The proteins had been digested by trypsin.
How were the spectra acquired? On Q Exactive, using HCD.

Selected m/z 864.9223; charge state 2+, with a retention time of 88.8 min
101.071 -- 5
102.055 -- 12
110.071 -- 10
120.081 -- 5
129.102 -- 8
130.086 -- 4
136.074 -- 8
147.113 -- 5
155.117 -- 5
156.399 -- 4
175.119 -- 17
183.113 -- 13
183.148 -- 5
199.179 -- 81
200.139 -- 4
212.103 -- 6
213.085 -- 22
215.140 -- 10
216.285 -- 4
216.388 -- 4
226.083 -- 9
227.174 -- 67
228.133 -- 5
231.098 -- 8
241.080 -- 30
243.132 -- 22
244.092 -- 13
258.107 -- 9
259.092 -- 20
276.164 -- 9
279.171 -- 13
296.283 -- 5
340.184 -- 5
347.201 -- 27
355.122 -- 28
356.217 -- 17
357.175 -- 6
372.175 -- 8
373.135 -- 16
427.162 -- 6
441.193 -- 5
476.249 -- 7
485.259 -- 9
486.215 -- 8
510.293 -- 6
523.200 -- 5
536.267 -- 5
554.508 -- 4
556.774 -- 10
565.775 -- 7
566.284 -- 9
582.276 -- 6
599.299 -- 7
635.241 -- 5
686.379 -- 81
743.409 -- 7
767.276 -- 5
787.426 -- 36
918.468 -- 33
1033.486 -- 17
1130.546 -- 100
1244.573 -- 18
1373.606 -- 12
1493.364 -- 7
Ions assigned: 175.119 y1 | 276.164 y2 | 347.201 y3 | 476.249 y4 | 686.379 y6 | 787.426 y7 | 918.468 y8 | 1033.486 y9 | 1130.546 y10 | 565.775 y10++ | 1244.573 y11 | 227.174 b2 | 356.217 b3 | 485.259 b4 | 599.299 b5 | 556.774 y10-H2O++ | 582.276 b5-NH3 | 199.179 a2 | 212.103 int. NP | 213.085 int. PD | 215.140 int. LE-CO | 226.083 int. EN-H2O | 231.098 int. EE-CO | 241.080 int. EE-H2O | 243.132 int. LE | 244.092 int. EN | 259.092 int. EE | 340.184 int. PLE | 355.122 int. EEN-H2O | 372.175 int. LEE | 373.135 int. EEN | 486.215 int. LEEN | 102.055 imm E
Candidate sequences:
* LLEENPDMTPLEATR - 99%
Formula: C73H121N19O27S
Monoisotopic mass: 1727.8400 Da
Backbone bonds with an ion: 12 of 14
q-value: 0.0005
Precursor neutral mass: 1727.830 Da
Residues whose order the peaks leave open: P10-L11